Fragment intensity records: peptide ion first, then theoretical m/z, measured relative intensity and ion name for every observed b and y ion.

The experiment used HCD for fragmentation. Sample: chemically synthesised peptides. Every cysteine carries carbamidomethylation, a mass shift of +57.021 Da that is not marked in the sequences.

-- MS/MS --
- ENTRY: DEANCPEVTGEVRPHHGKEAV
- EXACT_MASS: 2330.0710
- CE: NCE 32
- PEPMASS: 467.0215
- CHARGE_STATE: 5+
"m/z","Abundance","Annotation"
"118.086","741","y1"
"189.123","148","y2"
"245.077","1000","b2"
"316.114","407","b3"
"320.674","333","y6++"
"377.212","148","y10+++"
"389.204","37","y7++"
"420.227","37","y11+++"
"430.157","407","b4"
"439.234","185","y12+++"
"446.261","111","y4"
"472.916","556","y13+++"
"503.282","259","y5"
"505.939","111","y14+++"
"515.781","74","y9++"
"548.953","74","y15+++"
"565.315","407","y10++"
"581.304","259","y16+++"
"590.188","259","b5"
"629.836","148","y11++"
"640.341","185","y6"
"658.347","741","y12++"
"708.871","815","y13++"
"758.405","296","y14++"
"777.400","111","y7"
"822.926","148","y15++"
"874.453","74","y8"

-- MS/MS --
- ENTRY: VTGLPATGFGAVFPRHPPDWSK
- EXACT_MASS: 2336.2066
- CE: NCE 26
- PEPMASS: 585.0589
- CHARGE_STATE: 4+
"m/z","Abundance","Annotation"
"201.123","80","b2"
"258.145","40","b3"
"365.182","10","y6++"
"371.229","50","b4"
"420.224","20","y3"
"547.616","10","y14+++"
"560.288","10","y9++"
"566.623","20","y15+++"
"600.306","20","y16+++"
"633.823","20","y10++"
"656.336","1000","y18+++"
"683.357","30","y11++"
"694.030","30","y19+++"
"697.388","10","b8"
"718.875","20","y12++"
"729.357","20","y6"
"747.386","110","y13++"
"820.920","30","y14++"
"849.431","90","y15++"
"899.955","150","y16++"
"935.473","70","y17++"
"984.000","100","y18++"

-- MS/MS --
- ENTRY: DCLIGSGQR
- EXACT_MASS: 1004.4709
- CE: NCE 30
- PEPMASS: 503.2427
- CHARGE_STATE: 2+
"m/z","Abundance","Annotation"
"175.119","40","y1"
"276.065","640","b2"
"360.199","50","y3"
"389.149","280","b3"
"447.231","80","y4"
"502.233","20","b4"
"504.252","1000","y5"
"617.337","730","y6"
"730.421","440","y7"

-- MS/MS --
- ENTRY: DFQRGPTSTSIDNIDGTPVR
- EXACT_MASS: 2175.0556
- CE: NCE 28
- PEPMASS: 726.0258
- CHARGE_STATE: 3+
"m/z","Abundance","Annotation"
"175.119","70","y1"
"263.103","30","b2"
"371.240","200","y3"
"391.161","20","b3"
"401.696","40","b7++"
"445.212","40","b8++"
"472.288","40","y4"
"495.736","20","b9++"
"529.309","400","y5"
"539.252","40","b10++"
"547.262","80","b4"
"595.794","20","b11++"
"604.284","50","b5"
"644.336","1000","y6"
"653.307","70","b12++"
"701.337","40","b6"
"710.329","80","b13++"
"757.420","200","y7"
"766.871","170","b14++"
"802.384","170","b7"
"871.463","200","y8"
"889.416","90","b8"
"893.458","20","y17++"
"957.487","40","y18++"
"986.490","320","y9"
"990.464","100","b9"
"1077.496","150","b10"
"1099.574","50","y10"
"1186.606","40","y11"
"1190.580","60","b11"
"1287.654","10","y12"
"1305.607","50","b12"
"1419.650","30","b13"

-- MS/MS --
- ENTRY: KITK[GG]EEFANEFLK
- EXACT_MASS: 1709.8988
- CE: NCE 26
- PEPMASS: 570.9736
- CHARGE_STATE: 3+
"m/z","Abundance","Annotation"
"147.113","160","y1"
"242.186","90","b2"
"260.197","80","y2"
"293.190","50","b4++"
"343.234","180","b3"
"357.711","90","b5++"
"361.198","70","y6++"
"407.265","100","y3"
"422.232","290","b6++"
"434.732","180","y7++"
"495.766","210","b7++"
"499.253","20","y8++"
"531.285","120","b8++"
"536.308","110","y4"
"585.372","80","b4"
"588.306","20","b9++"
"650.351","620","y5"
"652.828","70","b10++"
"684.843","100","y10++"
"714.414","160","b5"
"721.388","1000","y6"
"726.362","120","b11++"
"735.367","220","y11++"
"782.904","90","b12++"
"791.909","100","y12++"
"843.457","330","b6"
"868.456","870","y7"
"990.525","70","b7"
"997.499","190","y8"
"1061.563","30","b8"
"1126.542","90","y9"

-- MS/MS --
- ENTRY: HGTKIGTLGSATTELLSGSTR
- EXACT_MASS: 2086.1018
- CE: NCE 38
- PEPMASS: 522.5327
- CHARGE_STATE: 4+
"m/z","Abundance","Annotation"
"175.119","140","y1"
"195.088","90","b2"
"276.167","40","y2"
"289.168","20","b9+++"
"296.135","30","b3"
"363.199","40","y3"
"420.220","400","y4"
"424.230","40","b4"
"433.248","10","b9++"
"476.764","50","b10++"
"507.252","1000","y5"
"512.283","80","b11++"
"537.314","30","b5"
"562.807","50","b12++"
"594.336","20","b6"
"613.330","30","b13++"
"620.336","420","y6"
"677.852","70","b14++"
"695.383","30","b7"
"733.420","120","y7"
"808.468","30","b8"
"862.463","40","y8"
"865.489","30","b9"
"952.521","20","b10"
"1023.558","40","b11"

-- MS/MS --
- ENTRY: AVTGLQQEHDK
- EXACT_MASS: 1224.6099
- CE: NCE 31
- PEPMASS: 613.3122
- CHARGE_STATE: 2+
"m/z","Abundance","Annotation"
"147.113","50","y1"
"171.113","360","b2"
"262.140","110","y2"
"272.160","130","b3"
"329.182","60","b4"
"392.683","30","y6++"
"399.199","150","y3"
"442.266","40","b5"
"449.225","80","y7++"
"477.736","150","y8++"
"528.259","1000","y9++"
"570.325","10","b6"
"577.794","90","y10++"
"656.300","180","y5"
"784.358","280","y6"
"897.442","140","y7"
"954.464","430","y8"
"964.485","20","b9"
"1055.512","700","y9"
"1079.512","20","b10"

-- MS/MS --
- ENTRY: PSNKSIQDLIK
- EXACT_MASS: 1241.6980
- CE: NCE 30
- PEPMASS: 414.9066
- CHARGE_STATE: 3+
"m/z","Abundance","Annotation"
"147.113","890","y1"
"185.092","180","b2"
"187.144","30","y3++"
"214.119","70","b4++"
"257.635","50","b5++"
"260.197","540","y2"
"308.687","60","y5++"
"314.177","80","b6++"
"373.281","360","y3"
"427.230","40","b4"
"435.719","90","b8++"
"472.792","70","y8++"
"488.308","1000","y4"
"514.262","230","b5"
"616.366","960","y5"
"627.346","170","b6"
"729.451","140","y6"
"816.483","360","y7"
"870.432","120","b8"
"944.578","40","y8"
"983.516","40","b9"

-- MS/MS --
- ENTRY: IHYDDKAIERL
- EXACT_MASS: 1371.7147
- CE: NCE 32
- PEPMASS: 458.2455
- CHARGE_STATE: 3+
"m/z","Abundance","Annotation"
"132.102","20","y1"
"251.150","600","b2"
"265.668","30","y4++"
"288.203","100","y2"
"301.187","20","y5++"
"365.235","140","y6++"
"386.685","20","b6++"
"414.214","100","b3"
"417.246","600","y3"
"422.203","60","b7++"
"422.748","310","y7++"
"480.261","130","y8++"
"529.241","150","b4"
"530.330","820","y4"
"561.793","550","y9++"
"601.367","1000","y5"
"621.317","30","b10++"
"630.323","430","y10++"
"644.267","110","b5"
"729.462","80","y6"
"772.362","20","b6"
"843.400","10","b7"
"844.489","80","y7"
"959.516","100","y8"
"1122.579","50","y9"

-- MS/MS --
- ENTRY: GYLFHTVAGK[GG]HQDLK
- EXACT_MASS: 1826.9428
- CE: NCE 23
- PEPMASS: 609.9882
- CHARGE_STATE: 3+
"m/z","Abundance","Annotation"
"147.113","70","y1"
"221.092","110","b2"
"260.197","500","y2"
"320.674","10","y5++"
"334.176","150","b3"
"375.224","20","y3"
"470.254","40","y7++"
"481.245","20","b4"
"503.282","40","y4"
"505.773","40","y8++"
"555.307","20","y9++"
"594.812","20","b10++"
"605.831","150","y10++"
"618.303","70","b5"
"640.341","40","y5"
"663.341","50","b11++"
"674.360","380","y11++"
"719.351","30","b6"
"727.370","30","b12++"
"747.894","520","y12++"
"784.884","1000","b13++"
"804.436","340","y13++"
"818.420","20","b7"
"841.426","200","b14++"
"889.457","30","b8"
"939.501","30","y7"
"1010.538","20","y8"
"1210.654","10","y10"

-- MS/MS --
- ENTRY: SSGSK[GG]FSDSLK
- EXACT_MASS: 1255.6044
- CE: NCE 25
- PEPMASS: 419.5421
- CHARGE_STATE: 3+
"m/z","Abundance","Annotation"
"147.113","300","y1"
"175.071","530","b2"
"231.632","10","y4++"
"232.093","40","b3"
"260.197","50","y2"
"275.148","40","y5++"
"281.135","30","b5++"
"319.125","40","b4"
"347.229","250","y3"
"348.682","70","y6++"
"354.669","30","b6++"
"462.256","290","y4"
"469.751","250","y7++"
"513.267","520","y8++"
"541.777","660","y9++"
"549.288","1000","y5"
"561.263","50","b5"
"585.293","400","y10++"
"696.356","870","y6"
"708.331","40","b6"
"938.494","50","y7"